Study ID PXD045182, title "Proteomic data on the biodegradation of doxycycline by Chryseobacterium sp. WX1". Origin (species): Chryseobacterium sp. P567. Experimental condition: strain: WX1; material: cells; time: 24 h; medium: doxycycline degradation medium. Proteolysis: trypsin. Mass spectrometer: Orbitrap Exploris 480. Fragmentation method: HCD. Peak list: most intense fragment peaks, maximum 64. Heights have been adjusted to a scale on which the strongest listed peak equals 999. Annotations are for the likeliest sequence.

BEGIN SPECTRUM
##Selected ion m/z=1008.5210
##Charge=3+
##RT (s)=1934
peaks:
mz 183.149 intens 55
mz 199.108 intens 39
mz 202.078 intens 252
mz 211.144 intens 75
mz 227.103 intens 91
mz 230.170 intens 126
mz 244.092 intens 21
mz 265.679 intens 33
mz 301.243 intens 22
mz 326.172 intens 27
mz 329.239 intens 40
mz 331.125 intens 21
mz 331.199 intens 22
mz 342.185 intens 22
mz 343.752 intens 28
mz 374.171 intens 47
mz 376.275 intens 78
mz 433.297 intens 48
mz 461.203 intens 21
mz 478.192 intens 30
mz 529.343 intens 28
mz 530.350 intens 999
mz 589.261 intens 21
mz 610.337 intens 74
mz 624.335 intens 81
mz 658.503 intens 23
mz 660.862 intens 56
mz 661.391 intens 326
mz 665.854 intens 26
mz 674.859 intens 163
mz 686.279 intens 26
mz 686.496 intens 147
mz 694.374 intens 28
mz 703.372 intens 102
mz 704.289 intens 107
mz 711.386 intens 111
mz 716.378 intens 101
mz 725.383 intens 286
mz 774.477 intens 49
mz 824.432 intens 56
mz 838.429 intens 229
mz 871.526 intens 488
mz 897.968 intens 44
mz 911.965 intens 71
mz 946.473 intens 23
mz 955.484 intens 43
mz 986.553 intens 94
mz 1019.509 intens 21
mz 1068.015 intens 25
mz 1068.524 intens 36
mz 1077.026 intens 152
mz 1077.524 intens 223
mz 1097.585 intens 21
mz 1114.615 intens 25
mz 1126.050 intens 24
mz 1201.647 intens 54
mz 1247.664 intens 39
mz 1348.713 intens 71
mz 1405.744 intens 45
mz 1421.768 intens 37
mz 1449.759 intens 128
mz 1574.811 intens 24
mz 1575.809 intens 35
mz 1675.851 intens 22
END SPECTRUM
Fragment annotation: y1 +K(tmt) at 376.275, y2 +G at 433.297, y3 +P at 530.350, y3(2+) at 265.679, y4 +M at 661.391, y4(2+) at 331.199, y5 +I at 774.477, y6 +P at 871.526, y7 +D at 986.553, y8 +Q at 1114.615, y9 +S at 1201.647, y12 +PEF at 1574.811, b1 +(tmt)-V at 329.239, b2 +K(tmt) at 686.496, b2(2+) at 343.752, b7 at 1247.664, b7(2+) at 624.335, b8 +T at 1348.713, b8(2+) at 674.859, b9 +T at 1449.759, b9(2+) at 725.383, b11 +PE at 1675.851, b11(2+) at 838.429, b12(2+) +F at 911.965, b13(2+) +S at 955.484, b14(2+) +Q at 1019.509, b15(2+) +D at 1077.026, y8-17 at 1097.585, b8-18(2+) at 665.854, b9-18(2+) at 716.378, b13-18(2+) at 946.473, b15-18(2+) at 1068.015, a1 at 301.243, a2 at 658.503, a9 at 1421.768, int(PI-28) at 183.149, int(TP) at 199.108, int(PI) at 211.144, int(PE) at 227.103, int(QD) at 244.092, int(DPI) at 326.172, int(SQD) at 331.125, int(PIM) at 342.185, int(PEF) at 374.171, int(PEFS) at 461.203, int(FSQD) at 478.192, int(PEFSQ) at 589.261, int(PEFSQD) at 704.289, whole tag at 230.170, b15-18(2+) 13C at 1068.524, b15(2+) 13C at 1077.524, y12 13C at 1575.809
Possible sequences:
#1 (tmt)-VK(tmt)PSC(cam)GC(cam)TTPEFSQDPIMPGK(tmt)	firm, 99%
Formula: C123[13C]12H218N29[15N]3O39S3 | Calculated mass: 3022.5535 Da | Share of listed intensity explained: 86% | Cleavages seen: 15 of 20 | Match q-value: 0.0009 | Specificity: one end was not made by the enzyme